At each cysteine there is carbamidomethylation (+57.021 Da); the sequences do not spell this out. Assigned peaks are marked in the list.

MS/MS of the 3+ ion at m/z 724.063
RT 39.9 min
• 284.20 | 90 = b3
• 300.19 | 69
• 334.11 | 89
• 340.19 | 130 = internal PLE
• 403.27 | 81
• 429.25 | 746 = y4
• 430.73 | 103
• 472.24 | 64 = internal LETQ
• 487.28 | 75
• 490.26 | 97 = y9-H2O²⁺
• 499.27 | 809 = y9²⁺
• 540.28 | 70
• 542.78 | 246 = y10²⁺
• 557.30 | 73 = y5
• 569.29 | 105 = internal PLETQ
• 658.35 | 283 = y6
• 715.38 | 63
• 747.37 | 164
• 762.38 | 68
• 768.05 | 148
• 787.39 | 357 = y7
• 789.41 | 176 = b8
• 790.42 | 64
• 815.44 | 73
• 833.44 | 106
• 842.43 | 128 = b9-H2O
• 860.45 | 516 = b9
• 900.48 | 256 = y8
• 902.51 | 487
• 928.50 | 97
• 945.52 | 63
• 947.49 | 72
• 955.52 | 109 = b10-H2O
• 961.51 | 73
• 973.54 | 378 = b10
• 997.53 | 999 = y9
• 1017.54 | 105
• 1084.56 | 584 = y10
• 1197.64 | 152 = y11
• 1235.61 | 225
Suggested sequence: LLGFASAEALLSPLETQPQGK
Reliability: 0.99
Calculated mass: 2169.1681 Da; Share of listed intensity explained: 73%; Bond coverage: 11 of 20; Protein: Uncharacterized protein (MXAN_7233, Q1CW77); Location: 323-343; Organism: Myxococcus xanthus; Stretches of unproven order: L1-G3, F4-E8, P18-K21

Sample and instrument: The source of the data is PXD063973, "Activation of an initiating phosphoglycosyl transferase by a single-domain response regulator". Source species: Myxococcus xanthus DK 1622. Sample conditions: strain: DK1622 background; material: cells. Peptides were generated by digestion with trypsin. MS instrument: Orbitrap Exploris 480 | fragmentation: HCD.